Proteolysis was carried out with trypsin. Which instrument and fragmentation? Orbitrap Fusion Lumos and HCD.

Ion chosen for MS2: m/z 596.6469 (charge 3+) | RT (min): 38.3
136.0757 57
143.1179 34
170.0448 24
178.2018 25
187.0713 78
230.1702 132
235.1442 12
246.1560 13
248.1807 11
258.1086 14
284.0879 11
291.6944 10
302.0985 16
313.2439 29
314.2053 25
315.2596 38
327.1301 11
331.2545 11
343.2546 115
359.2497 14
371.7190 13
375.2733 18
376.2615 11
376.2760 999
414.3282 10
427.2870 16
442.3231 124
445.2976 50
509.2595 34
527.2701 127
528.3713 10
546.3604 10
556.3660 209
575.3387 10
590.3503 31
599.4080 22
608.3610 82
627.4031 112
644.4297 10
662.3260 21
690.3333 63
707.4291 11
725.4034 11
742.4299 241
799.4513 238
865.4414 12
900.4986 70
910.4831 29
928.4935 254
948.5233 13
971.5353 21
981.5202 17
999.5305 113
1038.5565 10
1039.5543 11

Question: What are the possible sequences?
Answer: (tmt)-LVNADGEAVYC(triox)K(tmt)
ID confidence: 90%

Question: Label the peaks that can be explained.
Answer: 376.2760 -> y1, 928.4935 -> b7, 742.4299 -> b5, 799.4513 -> b6, 556.3660 -> b3, 230.1702 -> tag ion, 527.2701 -> y2, 442.3231 -> b2, 343.2546 -> b1, 999.5305 -> b8, 627.4031 -> b4, 187.0713 -> int(AD), 900.4986 -> a7, 690.3333 -> y3, 136.0757 -> imm Y, 315.2596 -> a1, 509.2595 -> y2-H2O, 910.4831 -> b7-H2O, 599.4080 -> a4, 971.5353 -> a8, 981.5202 -> b8-H2O, 302.0985 -> int(DGE), 258.1086 -> int(GEA), 359.2497 -> y1-NH3, 284.0879 -> int(DGE-H2O), 725.4034 -> b5-NH3, 528.3713 -> a3, 414.3282 -> a2

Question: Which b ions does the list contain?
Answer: b1, b2, b3, b4, b5, b6, b7 and b8.

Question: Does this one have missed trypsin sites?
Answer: No missed sites.